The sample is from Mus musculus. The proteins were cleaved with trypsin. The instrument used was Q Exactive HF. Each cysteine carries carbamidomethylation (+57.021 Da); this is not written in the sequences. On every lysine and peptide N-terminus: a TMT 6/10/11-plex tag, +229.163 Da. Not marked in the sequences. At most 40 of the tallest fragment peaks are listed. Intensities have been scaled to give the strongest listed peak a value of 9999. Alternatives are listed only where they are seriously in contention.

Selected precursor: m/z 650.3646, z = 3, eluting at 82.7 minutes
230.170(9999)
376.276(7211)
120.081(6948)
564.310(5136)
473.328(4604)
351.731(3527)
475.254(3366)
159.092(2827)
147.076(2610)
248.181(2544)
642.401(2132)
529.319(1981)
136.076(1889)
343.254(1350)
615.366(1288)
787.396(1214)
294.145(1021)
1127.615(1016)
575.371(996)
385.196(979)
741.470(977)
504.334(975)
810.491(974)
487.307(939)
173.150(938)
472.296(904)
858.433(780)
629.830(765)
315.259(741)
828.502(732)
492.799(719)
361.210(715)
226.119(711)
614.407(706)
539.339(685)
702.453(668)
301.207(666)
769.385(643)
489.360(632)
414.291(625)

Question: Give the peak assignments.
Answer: y1 +K at 376.276, y2 +P at 473.328, b2 +KD at 702.453, b2 2+ at 351.731, b5 +YFD at 1127.615, b5 2+ at 564.310, b6 2+ +M at 629.830, imm F at 120.081, imm Y at 136.076, intact tag at 230.170

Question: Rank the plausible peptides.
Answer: KDYFDMFAPK - confident

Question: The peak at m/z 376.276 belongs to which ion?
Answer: It is y1 at m/z 376.276: the last residue (K), charge 1+.

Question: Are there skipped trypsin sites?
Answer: Yes: after K1 (1 in all).

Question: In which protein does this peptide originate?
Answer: Paxillin (Pxn, Q8VI36), residues 466 to 475.

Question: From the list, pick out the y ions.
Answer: y1 and y2.